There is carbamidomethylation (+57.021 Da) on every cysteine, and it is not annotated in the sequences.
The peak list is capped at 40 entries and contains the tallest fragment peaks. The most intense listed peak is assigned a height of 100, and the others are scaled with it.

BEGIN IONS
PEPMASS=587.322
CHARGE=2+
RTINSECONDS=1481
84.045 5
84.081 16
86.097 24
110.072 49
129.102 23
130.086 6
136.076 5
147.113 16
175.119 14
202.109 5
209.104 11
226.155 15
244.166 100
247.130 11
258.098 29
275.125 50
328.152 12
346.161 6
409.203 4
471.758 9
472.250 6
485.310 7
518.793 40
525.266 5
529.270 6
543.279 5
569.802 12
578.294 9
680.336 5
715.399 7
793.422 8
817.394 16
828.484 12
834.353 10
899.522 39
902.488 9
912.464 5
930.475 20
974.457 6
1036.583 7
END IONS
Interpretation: HHAITEAGLPK
Confidence in the match: confident, 99%
Could also be: -
Modified residues: none
Monoisotopic mass: 1172.6302 Da
Measured neutral mass: 1172.629 Da
Identified fragments:
147.11 y1
244.17 y2
485.31 y5
715.40 y7
828.48 y8
899.52 y9
1036.58 y10
518.79 y10^2+
275.13 b2
346.16 b3
817.39 b8
409.20 b8^2+
930.48 b9
129.10 y1-H2O
130.09 y1-NH3
226.16 y2-H2O
328.15 b3-H2O
912.46 b9-H2O
247.13 a2
902.49 a9
209.10 internal HA
84.05 imm. E-H2O
84.08 imm. K-NH3
86.10 imm. L/I
110.07 imm. H

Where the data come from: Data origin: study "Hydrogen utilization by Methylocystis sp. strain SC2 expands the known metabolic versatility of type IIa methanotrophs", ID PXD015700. The sample is from Methylocystis hydrogenophila. The sample: strain: SC2; material: cells. Digest: trypsin. Instrument used: Q Exactive.